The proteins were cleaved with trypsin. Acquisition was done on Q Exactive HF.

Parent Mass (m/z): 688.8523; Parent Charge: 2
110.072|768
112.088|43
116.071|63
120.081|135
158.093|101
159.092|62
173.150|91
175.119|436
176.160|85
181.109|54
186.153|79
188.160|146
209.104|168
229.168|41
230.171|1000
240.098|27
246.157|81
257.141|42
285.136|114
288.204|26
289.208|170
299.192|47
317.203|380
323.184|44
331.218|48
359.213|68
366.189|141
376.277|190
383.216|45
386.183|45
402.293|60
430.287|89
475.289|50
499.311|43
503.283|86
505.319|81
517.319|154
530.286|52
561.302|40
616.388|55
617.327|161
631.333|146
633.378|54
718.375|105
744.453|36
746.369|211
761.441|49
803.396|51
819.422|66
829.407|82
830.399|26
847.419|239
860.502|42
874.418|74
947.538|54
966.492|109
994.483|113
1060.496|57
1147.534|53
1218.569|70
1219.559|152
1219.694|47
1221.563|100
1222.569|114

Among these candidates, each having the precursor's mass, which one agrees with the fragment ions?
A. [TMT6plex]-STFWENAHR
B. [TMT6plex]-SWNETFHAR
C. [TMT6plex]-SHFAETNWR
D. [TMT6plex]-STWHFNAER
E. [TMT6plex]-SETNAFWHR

B, i.e. [TMT6plex]-SWNETFHAR. Number of matched b and y ions: 5 for A, 13 for B, 3 for C, 3 for D and 4 for E.

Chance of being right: 0.99
Marked peaks: 175.119 is y1 +R | 246.157 is y2 +A | 383.216 is y3 +H | 530.286 is y4 +F | 631.333 is y5 +T | 874.418 is y7 +NE | 1060.496 is y8 +W | 317.203 is b1 +[TMT6plex]-S | 503.283 is b2 +W | 617.327 is b3 +N | 746.369 is b4 +E | 847.419 is b5 +T | 994.483 is b6 +F | 158.093 is y1-NH3 | 366.189 is y3-NH3 | 829.407 is b5-H2O | 289.208 is a1 | 475.289 is a2 | 718.375 is a4 | 819.422 is a5 | 966.492 is a6 | 181.109 is int(HA-CO) | 209.104 is int(HA) | 257.141 is int(FH-CO) | 285.136 is int(FH) | 386.183 is int(TFH) | 110.072 is imm(H) | 112.088 is imm(R-NH3) | 120.081 is imm(F) | 159.092 is imm(W) | 230.171 is intact tag
Another precursor seems to contribute: [TMT6plex]-SISVQQEK[TMT6plex], 2+, precursor 688.91. Ions: 376.277 is y1 | 430.287 is b2 | 505.319 is y2 | 517.319 is b3 | 616.388 is b4 | 633.378 is y3 | 744.453 is b5 | 761.441 is y4 | 860.502 is y5 | 947.538 is y6